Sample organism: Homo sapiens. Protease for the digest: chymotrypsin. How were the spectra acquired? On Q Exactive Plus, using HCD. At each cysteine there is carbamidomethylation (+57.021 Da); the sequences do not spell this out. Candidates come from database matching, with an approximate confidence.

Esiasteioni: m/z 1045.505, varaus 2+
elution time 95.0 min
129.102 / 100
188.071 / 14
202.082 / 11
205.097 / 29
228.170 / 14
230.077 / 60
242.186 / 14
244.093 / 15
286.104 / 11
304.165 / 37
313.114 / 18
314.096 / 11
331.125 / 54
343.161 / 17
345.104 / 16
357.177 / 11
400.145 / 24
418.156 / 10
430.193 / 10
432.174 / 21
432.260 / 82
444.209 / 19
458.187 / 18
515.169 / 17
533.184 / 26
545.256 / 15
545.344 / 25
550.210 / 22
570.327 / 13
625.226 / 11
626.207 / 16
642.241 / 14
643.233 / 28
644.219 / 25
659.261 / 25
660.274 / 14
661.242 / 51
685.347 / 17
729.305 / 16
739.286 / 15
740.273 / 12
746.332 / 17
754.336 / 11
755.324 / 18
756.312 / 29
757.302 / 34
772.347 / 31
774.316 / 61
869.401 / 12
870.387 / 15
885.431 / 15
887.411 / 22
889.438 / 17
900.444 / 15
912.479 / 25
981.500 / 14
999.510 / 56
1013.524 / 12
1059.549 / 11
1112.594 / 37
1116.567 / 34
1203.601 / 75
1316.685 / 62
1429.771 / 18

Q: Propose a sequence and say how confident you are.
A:
- NDTSDQIISGGIDNDIKVW, secure, 99%

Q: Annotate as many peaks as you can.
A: y3 (432.260) | y11 (1203.601) | y12 (1316.685) | b2 (230.077) | b3 (331.125) | b6 (661.242) | y2 (304.165) | b7-NH3 (757.302) | y10 (1116.567) | b7-H2O (756.312) | y1 (205.097) | b6-H2O (643.233) | b5 (533.184) | b6-NH3 (644.219) | y4 (545.344) | b4-H2O (400.145) | b8 (887.411) | internal-TSDQ (432.174) | internal-SDQI (444.209) | y13 (1429.771) | b3-H2O (313.114) | internal-IDND (458.187) | y7 (889.438) | b5-H2O (515.169) | internal-IDN (343.161) | internal-DND (345.104) | b8-NH3 (870.387) | internal-DQ (244.093) | internal-IK (242.186) | internal-KV (228.170) | b8-H2O (869.401) | y9 (1059.549) | internal-DQI (357.177) | b3-NH3 (314.096) | a2 (202.082) | b4 (418.156)

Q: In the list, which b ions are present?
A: b2, b3, b4, b5, b6 and b8.